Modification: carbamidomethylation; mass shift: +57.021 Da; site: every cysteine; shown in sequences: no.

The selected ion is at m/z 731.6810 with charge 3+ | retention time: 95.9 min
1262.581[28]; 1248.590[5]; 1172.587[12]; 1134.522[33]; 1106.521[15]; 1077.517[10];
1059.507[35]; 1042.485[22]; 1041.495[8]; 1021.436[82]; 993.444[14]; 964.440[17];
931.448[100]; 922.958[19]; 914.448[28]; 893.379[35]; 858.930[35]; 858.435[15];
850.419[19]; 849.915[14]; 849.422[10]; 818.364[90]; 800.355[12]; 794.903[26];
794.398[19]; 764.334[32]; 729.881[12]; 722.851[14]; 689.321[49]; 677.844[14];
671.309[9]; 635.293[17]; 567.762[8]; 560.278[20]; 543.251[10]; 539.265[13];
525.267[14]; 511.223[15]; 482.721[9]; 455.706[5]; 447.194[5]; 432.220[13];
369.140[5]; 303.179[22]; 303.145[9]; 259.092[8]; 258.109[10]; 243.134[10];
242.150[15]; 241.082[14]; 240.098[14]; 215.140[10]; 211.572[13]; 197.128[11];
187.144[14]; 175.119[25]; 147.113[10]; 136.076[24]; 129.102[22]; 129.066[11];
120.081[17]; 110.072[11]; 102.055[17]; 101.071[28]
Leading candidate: YRWEEEQLQLEEQEQR, confident, 99%
Modifications: none; Monoisotopic mass: 2192.0134 Da; Precursor mass error: +3.5 ppm; Bonds covered: 12 of 15; Source protein: Trichohyalin (TCHH, Q07283); Position in protein: 1821-1836; Protein's organism: Homo sapiens; Residues the ladder does not order: Y1-E4
What each peak is: 931.448 -> y7, 818.364 -> y6, 1021.436 -> b7, 689.321 -> y5, 893.379 -> b6, 1059.507 -> y8, 1134.522 -> b8, 764.334 -> b5, 101.071 -> immonium Q, 1262.581 -> b9, 175.119 -> y1, 136.076 -> immonium Y, 303.179 -> y2, 1042.485 -> y8-NH3, 560.278 -> y4, 102.055 -> immonium E, 635.293 -> b4, 242.150 -> internal QL, 1106.521 -> a8, 511.223 -> b7^2, 993.444 -> a7, 241.082 -> internal EE-H2O, 240.098 -> internal EQ-H2O, 432.220 -> y3, 1172.587 -> y9, 800.355 -> y6-H2O, 215.140 -> internal LE-CO, 543.251 -> y4-NH3, 258.109 -> internal EQ, 243.134 -> internal LE, 671.309 -> y5-H2O, 303.145 -> b2-NH3, 259.092 -> internal EE, 567.762 -> b8^2, 1041.495 -> y8-H2O, 447.194 -> b6^2

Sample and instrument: Material from Homo sapiens was analysed. Experimental condition: material: stimulated saliva; extract: LysC and trypsin digest; method: nano-LC C18 reversed phase, Q Exactive HF, top12 DDA HCD. Protease: trypsin. MS2 fragmentation method: HCD.